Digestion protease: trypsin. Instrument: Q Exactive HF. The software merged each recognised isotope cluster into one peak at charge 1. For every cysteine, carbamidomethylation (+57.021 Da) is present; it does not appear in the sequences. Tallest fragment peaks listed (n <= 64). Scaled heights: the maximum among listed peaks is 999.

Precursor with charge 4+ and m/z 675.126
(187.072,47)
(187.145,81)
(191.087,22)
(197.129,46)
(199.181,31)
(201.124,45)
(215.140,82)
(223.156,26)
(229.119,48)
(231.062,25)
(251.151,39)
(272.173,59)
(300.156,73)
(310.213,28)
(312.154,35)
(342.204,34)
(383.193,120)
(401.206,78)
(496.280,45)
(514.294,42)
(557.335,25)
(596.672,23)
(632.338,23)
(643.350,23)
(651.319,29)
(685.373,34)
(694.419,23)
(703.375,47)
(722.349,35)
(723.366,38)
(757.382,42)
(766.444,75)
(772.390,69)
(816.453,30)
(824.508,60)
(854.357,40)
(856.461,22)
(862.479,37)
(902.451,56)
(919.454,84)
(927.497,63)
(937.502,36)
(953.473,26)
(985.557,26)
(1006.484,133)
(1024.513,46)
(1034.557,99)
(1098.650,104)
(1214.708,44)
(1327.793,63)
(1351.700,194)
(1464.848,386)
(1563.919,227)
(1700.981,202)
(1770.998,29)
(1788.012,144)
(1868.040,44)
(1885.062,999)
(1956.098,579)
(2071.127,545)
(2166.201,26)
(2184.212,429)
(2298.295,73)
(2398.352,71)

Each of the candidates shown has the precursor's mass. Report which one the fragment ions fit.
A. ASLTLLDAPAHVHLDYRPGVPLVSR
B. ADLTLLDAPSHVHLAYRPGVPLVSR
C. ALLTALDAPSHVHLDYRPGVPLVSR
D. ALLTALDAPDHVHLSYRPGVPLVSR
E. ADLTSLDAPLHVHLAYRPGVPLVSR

B, namely ADLTLLDAPSHVHLAYRPGVPLVSR. In terms of matched b and y ions, the counts are 2 for A, 19 for B, 2 for C, 2 for D and 12 for E.

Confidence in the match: 99%
Interpreted peaks:
b2 187.072
int. LT-CO 187.145
int. VP 197.129
int. DL-CO 201.124
int. LT 215.140
int. HL-CO 223.156
int. DL 229.119
int. HL 251.151
b3 300.156
int. VPL 310.213
int. LLD 342.204
b4-H2O 383.193
b4 401.206
b5-H2O 496.280
b5 514.294
y16^3+ 596.672
y21^3+ 766.444
y8 824.508
b17^2+ 937.502
y11 1214.708
y12 1327.793
y13 1464.848
y14 1563.919
y15 1700.981
y16-NH3 1770.998
y16 1788.012
y17-NH3 1868.040
y17 1885.062
y18 1956.098
y19 2071.127
y20-H2O 2166.201
y20 2184.212
y22 2398.352